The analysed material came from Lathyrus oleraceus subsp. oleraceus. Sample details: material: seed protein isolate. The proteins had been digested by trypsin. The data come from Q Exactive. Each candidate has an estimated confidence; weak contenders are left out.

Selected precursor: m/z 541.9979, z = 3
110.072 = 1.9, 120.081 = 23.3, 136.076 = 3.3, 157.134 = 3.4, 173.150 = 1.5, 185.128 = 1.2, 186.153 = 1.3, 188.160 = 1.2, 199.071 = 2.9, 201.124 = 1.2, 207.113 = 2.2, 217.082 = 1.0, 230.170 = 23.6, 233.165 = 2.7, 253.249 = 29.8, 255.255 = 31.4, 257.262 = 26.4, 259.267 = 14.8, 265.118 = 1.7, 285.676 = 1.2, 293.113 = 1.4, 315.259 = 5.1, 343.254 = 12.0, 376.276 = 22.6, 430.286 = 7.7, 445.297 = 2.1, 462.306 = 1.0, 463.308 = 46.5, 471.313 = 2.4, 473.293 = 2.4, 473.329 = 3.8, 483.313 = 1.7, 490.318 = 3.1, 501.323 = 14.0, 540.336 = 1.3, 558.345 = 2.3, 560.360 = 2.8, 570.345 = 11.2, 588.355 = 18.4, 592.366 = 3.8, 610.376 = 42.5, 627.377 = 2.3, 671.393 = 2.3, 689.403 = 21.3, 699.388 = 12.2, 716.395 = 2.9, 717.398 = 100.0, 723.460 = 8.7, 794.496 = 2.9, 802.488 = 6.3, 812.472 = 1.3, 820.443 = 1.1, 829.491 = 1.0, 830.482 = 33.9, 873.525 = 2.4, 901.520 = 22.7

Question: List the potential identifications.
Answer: [+229.1629]-LSASELAIFSK[+229.1629] [very high]

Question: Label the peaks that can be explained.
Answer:
b5: 717.398
y2: 463.308
y3: 610.376
b6: 830.482
whole tag: 230.170
immonium F: 120.081
b7: 901.520
y1: 376.276
a5: 689.403
b4: 588.355
b3: 501.323
b5-H2O: 699.388
b1: 343.254
b4-H2O: 570.345
y4: 723.460
b2: 430.286
a6: 802.488
a1: 315.259
a3: 473.329
y3-H2O: 592.366
int LA-CO: 157.134
int SE-H2O: 199.071
y5: 794.496
a4: 560.360
a7: 873.525
y2-H2O: 445.297
b3-H2O: 483.313
b6-H2O: 812.472
int LA: 185.128
int SE: 217.082